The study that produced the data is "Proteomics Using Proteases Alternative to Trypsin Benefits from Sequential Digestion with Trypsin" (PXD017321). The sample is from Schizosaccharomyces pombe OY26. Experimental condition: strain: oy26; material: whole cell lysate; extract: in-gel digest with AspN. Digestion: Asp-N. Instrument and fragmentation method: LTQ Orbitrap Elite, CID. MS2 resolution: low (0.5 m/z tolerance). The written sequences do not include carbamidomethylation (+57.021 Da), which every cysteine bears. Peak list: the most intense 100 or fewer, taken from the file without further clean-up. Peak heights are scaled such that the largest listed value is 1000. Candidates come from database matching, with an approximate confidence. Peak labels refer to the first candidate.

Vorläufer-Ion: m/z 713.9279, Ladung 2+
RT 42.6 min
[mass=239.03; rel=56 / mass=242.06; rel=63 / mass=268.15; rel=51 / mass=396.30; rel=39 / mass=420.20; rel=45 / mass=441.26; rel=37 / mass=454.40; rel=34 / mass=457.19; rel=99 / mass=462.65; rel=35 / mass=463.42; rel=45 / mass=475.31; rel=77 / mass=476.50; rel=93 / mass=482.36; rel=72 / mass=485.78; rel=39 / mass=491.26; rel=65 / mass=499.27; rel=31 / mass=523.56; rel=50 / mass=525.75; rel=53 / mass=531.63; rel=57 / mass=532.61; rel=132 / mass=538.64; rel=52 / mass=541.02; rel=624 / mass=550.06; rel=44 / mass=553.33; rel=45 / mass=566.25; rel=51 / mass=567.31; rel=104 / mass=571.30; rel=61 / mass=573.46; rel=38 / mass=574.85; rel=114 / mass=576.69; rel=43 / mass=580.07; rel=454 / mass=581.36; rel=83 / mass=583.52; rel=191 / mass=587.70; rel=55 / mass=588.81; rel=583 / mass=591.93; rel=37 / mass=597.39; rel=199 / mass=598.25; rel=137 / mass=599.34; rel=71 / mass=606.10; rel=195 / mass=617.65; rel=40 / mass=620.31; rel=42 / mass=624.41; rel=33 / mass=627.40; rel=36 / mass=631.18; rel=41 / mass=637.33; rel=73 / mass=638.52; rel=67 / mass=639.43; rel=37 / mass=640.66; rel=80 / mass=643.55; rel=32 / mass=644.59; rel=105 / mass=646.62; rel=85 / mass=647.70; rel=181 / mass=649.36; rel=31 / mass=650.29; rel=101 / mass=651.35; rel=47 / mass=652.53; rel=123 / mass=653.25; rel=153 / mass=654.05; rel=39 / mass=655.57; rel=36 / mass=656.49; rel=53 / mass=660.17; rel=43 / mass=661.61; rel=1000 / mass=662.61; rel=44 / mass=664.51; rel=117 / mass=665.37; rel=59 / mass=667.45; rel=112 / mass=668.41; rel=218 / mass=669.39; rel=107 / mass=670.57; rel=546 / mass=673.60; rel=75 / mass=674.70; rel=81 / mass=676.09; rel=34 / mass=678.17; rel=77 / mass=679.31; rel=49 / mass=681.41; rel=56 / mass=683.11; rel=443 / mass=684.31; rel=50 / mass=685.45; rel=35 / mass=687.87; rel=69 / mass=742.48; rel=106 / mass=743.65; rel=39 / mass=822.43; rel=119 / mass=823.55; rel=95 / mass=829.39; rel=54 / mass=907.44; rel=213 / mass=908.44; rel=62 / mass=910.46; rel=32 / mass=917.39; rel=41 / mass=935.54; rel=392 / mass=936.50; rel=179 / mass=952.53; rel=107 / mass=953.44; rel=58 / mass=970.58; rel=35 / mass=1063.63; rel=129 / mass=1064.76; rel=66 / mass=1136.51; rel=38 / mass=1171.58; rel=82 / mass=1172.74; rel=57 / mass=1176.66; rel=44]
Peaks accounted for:
  475.31 y4
  742.48 y7
  829.39 y8
  1171.58 y11
  664.51 y12^2+
  499.27 b4
  952.53 b9
  541.02 b10^2+
  597.39 b11^2+
  661.61 b12^2+
  457.19 y4-18
  571.30 y5-17
  627.40 y6-18
  910.46 y9-18
  239.03 b2-17
  482.36 b4-17
  581.36 b5-17
  667.45 b6-18
  668.41 b6-17
  822.43 b8-17
  935.54 b9-17
  1063.63 b10-17
  1176.66 b11-17
  669.39 b6-17 isotope
  743.65 y7 isotope
  936.50 b9-17 isotope
  953.44 b9 isotope
  1064.76 b10-17 isotope
  1172.74 y11 isotope
Best match: VRSRVSPGLKLQS (confidence 99%)
Precursor error: -0.2 ppm
Protein: CDP-diacylglycerol--serine O-phosphatidyltransferase (pps1, O94584)
Organism: Schizosaccharomyces pombe
Order not shown by the fragments: S3-R4, P7-L9